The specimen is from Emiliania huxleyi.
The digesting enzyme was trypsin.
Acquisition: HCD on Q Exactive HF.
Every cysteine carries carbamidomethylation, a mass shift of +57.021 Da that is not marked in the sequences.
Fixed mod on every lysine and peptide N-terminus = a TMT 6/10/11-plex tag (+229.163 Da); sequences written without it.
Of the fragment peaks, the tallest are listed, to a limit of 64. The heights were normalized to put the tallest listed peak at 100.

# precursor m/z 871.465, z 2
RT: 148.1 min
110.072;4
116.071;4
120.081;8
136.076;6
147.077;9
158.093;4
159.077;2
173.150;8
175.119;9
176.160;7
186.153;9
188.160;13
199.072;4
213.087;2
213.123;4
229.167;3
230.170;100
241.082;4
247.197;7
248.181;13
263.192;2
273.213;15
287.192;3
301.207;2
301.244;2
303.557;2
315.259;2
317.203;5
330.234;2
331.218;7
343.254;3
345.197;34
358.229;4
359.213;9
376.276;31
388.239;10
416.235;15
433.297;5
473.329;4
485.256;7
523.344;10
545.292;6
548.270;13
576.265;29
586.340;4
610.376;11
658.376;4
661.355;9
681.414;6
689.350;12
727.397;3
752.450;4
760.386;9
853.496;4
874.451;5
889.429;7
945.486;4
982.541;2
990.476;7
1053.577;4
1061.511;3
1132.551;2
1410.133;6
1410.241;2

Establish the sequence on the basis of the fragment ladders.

A neutral mass of 1740.915 Da follows from the precursor at m/z 871.465 with charge 2+.

Take water plus a proton (19.018) as the start and read the y series from the C-terminus:
y1 376.276: +357.258 = K(+229.16)
y2 523.344: +147.068 = F
y3 610.376: +87.032 = S
y4 681.414: +71.038 = A
y5 752.450: +71.036 = A
y6 853.496: +101.046 = T
y7 982.541: +129.045 = E
y8 1053.577: +71.036 = A
Subtracting the last y ion from MH+: 688.35 = residues left unassigned

b ladder (N-terminus first), start = proton (1.007):
b1 345.197: +344.190 = D with the terminal +229.16
b2 416.235: +71.038 = A
b3 576.265: +160.030 = C(+57.02)
b4 689.350: +113.085 = L/I
b5 760.386: +71.036 = A
b6 889.429: +129.043 = E
b7 990.476: +101.047 = T
b8 1061.511: +71.035 = A
b9 1132.551: +71.040 = A
MH+ - H2O - last b ion: 591.36 = residues left unassigned

Match = DACLAETAASFK, mass (calc.) = 1740.912 Da. Note that the steps do not separate L from I.

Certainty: 0.99
Matched peaks: intact tag 230.170; b1 345.197; y1 376.276; b3 576.265; b2 416.235; a3 548.270; b4 689.350; y3 610.376; y2 523.344; a2 388.239; a4 661.355; b5 760.386; imm(F) 120.081; b7 990.476; b6 889.429; y4 681.414; a1 317.203; y6 853.496; y8 1053.577; y5 752.450; b8 1061.511; y7 982.541; b9 1132.551; internal AS 159.077